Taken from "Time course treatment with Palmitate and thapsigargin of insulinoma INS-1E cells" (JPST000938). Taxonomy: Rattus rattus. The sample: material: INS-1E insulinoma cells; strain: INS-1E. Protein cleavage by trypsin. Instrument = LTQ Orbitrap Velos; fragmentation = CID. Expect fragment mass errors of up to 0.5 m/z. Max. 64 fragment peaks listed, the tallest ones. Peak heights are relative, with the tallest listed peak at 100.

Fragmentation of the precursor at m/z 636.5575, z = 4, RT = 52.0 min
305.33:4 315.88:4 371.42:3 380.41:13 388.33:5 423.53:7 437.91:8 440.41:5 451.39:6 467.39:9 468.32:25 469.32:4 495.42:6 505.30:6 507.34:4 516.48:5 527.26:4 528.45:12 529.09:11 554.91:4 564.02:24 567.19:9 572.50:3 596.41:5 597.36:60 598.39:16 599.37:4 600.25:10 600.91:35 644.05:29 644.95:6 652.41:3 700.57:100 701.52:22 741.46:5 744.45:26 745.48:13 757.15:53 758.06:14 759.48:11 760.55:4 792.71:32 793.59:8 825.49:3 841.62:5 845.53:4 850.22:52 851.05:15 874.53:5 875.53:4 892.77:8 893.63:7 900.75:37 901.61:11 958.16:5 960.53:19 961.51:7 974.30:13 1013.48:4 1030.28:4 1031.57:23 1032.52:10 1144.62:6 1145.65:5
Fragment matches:
y11++: 700.57
b2: 597.36
y12++: 757.15
y14++: 850.22
y15++: 900.75
y15+++: 600.91
y13++: 792.71
y10++: 644.05
b3: 744.45
b1: 468.32
y9++: 564.02
b6: 1031.57
b5: 960.53
b2 isotope: 598.39
y6++: 380.41
y16++: 974.30
b3 isotope: 745.48
y6: 759.48
b6 isotope: 1032.52
y14+++: 567.19
y11+++: 467.39
b12++: 892.77
y7++: 437.91
b5 isotope: 961.51
b7: 1144.62
y8++: 495.42
y7: 874.53
y3: 388.33
b7 isotope: 1145.65
a1: 440.41
y6-H2O: 741.46
b1 isotope: 469.32
y5++: 315.88
b4: 845.53
y7 isotope: 875.53
y6 isotope: 760.55
Proposed sequence: (itraq8)-YEFTDALLC(cam)HDDELEGRR (prob. 99%)
Molecular formula: C102[13C]7H167N30[15N]O37S
Precursor error: -2.2 ppm
Intensity explained: 78%
Cleavages seen: 14 of 17
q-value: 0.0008
Source protein: Prolyl 3-hydroxylase OGFOD1 (Ogfod1, A0ABK0M6J4)
Location: 146-163